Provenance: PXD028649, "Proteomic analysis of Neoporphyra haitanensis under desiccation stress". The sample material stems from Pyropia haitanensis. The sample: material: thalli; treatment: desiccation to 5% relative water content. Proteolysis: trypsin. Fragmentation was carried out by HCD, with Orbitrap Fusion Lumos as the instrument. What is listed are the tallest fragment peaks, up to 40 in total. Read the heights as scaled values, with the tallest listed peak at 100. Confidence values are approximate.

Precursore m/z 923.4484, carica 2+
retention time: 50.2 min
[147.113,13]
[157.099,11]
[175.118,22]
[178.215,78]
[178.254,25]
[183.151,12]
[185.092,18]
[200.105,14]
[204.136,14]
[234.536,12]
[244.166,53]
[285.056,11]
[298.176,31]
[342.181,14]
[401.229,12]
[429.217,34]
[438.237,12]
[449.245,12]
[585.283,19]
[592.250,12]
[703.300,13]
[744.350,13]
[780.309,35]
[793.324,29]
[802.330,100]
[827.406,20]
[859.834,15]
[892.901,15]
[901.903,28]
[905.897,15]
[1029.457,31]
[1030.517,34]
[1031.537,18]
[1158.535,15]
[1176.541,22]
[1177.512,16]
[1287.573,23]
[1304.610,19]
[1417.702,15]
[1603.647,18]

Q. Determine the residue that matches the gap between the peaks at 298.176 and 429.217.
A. The spacing of 131.041 matches methionine (M), whose residue mass is 131.040.

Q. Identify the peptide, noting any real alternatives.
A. SPIMIQFSN(+0.98)GGGAFYAGK, 98%

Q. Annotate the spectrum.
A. y1 = 147.113; a2 = 157.099; b2 = 185.092; y2 = 204.136; b3 = 298.176; b4 = 429.217; y4 = 438.237; y9 = 827.406; y11 = 1029.457; y12-H2O = 1158.535; y12 = 1176.541; y13-NH3 = 1287.573; y13 = 1304.610; y14 = 1417.702